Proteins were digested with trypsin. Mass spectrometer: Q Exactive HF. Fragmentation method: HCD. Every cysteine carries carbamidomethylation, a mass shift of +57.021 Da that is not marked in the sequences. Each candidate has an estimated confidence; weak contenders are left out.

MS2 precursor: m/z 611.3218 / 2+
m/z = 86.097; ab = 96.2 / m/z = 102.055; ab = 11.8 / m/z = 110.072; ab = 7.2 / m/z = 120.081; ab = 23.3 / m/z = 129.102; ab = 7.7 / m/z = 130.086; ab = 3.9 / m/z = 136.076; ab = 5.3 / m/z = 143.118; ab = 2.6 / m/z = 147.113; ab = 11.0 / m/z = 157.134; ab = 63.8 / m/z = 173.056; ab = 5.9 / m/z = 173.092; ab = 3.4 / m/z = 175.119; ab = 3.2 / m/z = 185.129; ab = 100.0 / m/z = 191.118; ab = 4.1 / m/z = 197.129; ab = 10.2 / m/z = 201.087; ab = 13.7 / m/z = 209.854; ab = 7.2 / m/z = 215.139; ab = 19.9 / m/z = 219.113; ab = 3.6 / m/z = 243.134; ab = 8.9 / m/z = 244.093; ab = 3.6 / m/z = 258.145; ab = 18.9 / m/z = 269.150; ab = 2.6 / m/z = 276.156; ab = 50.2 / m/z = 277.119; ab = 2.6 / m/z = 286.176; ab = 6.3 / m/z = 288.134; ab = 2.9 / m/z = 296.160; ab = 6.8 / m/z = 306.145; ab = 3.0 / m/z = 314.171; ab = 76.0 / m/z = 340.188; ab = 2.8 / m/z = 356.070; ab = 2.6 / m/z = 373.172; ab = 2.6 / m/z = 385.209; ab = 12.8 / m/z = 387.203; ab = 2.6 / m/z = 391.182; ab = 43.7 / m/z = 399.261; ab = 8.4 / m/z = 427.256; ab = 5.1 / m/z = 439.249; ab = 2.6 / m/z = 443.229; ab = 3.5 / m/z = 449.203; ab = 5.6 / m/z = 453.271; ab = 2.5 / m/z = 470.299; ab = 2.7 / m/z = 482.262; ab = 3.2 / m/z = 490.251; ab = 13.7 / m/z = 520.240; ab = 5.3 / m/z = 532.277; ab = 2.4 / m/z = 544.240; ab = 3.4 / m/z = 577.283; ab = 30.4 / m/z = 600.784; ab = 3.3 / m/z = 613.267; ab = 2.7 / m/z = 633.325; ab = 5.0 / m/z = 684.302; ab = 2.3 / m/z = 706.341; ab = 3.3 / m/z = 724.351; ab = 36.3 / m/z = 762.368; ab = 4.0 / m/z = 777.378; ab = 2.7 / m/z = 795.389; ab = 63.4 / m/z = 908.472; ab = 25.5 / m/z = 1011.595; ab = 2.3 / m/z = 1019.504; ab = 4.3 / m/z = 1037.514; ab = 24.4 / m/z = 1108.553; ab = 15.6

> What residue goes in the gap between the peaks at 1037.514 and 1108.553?
The gap amounts to 71.039; the matching residue is alanine (A) at residue mass 71.037.

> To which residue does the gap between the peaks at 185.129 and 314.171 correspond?
Gap: 129.042 | Match: glutamate (E) | Residue mass: 129.043

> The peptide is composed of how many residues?
11 amino acid residues.

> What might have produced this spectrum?
LAEIAFSVN[Deamidated]EK (very strong, 99%)

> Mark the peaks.
b2 185.129 | imm. L/I 86.097 | b3 314.171 | a2 157.134 | y7 795.389 | y2 276.156 | y3 391.182 | y6 724.351 | y5 577.283 | y8 908.472 | y9 1037.514 | imm. F 120.081 | internal EI-CO 215.139 | y2-H2O 258.145 | y10 1108.553 | internal AE 201.087 | y4 490.251 | internal AEIA 385.209 | imm. E 102.055 | y1 147.113 | internal EI 243.134 | a4 399.261 | y1-H2O 129.102 | b3-H2O 296.160 | a3 286.176 | internal FSVN[Deamidated] 449.203 | b4 427.256 | y9-H2O 1019.504 | internal AF-CO 191.118 | y1-NH3 130.086 | internal AF 219.113 | internal AE-CO 173.092 | y6-H2O 706.341 | internal AFS 306.145 | internal AFS-H2O 288.134 | y7-H2O 777.378 | y3-H2O 373.172

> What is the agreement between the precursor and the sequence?
Against the calculated m/z of 611.3217, the error is +0.1 ppm.

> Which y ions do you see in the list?
y1, y2, y3, y4, y5, y6, y7, y8, y9 and y10.

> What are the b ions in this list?
b2, b3 and b4.